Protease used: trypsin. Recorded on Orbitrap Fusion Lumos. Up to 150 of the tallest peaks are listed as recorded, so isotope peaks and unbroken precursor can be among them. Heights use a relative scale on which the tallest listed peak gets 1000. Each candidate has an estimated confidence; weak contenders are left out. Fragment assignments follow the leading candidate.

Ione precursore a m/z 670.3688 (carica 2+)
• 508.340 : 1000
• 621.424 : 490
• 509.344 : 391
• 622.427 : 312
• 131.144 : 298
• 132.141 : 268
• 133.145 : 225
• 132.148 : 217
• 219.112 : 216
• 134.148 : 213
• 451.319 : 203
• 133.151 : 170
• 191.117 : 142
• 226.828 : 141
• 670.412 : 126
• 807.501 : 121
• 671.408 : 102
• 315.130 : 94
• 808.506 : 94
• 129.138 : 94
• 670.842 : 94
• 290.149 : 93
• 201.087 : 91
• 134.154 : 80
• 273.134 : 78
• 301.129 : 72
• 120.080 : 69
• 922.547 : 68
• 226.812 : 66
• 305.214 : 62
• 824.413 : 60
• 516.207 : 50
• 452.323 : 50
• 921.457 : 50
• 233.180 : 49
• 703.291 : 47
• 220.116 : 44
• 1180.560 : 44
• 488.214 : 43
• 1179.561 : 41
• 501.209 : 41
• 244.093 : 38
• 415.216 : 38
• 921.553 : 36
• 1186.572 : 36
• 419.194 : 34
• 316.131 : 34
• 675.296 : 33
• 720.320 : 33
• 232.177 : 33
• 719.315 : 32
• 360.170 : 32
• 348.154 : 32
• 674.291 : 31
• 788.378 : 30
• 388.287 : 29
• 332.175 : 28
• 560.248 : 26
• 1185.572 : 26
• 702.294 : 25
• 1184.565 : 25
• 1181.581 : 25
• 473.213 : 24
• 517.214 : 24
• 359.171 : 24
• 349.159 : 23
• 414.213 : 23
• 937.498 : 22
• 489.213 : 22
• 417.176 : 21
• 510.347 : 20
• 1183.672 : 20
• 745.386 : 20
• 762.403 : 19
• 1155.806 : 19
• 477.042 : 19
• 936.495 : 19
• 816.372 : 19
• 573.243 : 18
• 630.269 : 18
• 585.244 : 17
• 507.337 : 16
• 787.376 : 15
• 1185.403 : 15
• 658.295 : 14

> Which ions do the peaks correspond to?
451.32 y1; 508.34 y2; 621.42 y3; 807.50 y4; 921.55 y5; 219.11 b2; 290.15 b3; 419.19 b4; 719.32 b6; 516.21 b5-NH3; 191.12 a2; 201.09 internal AE; 244.09 internal EN; 273.13 internal NW-CO; 301.13 internal NW; 315.13 internal AEN; 348.15 internal FAE; 414.21 internal NWL; 501.21 internal AENW; 120.08 imm. F; 305.21 cleaved tag; 129.14 reporter ion; 131.14 reporter ion; 132.14 reporter ion; 132.15 reporter ion; 133.15 reporter ion; 133.15 reporter ion; 134.15 reporter ion; 134.15 reporter ion; 220.12 b2 M+1; 316.13 internal AEN M+1; 452.32 y1 M+1; 509.34 y2 M+1; 510.35 y2 M+2; 517.21 b5-NH3 M+1; 622.43 y3 M+1; 808.51 y4 M+1

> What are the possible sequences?
* AFAENWLGK[TMTpro] [99%]

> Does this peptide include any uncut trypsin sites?
No missed cleavages.

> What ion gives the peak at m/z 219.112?
The signal at m/z 219.112 corresponds to b2, namely the first 2 residues (AF), charge 1+.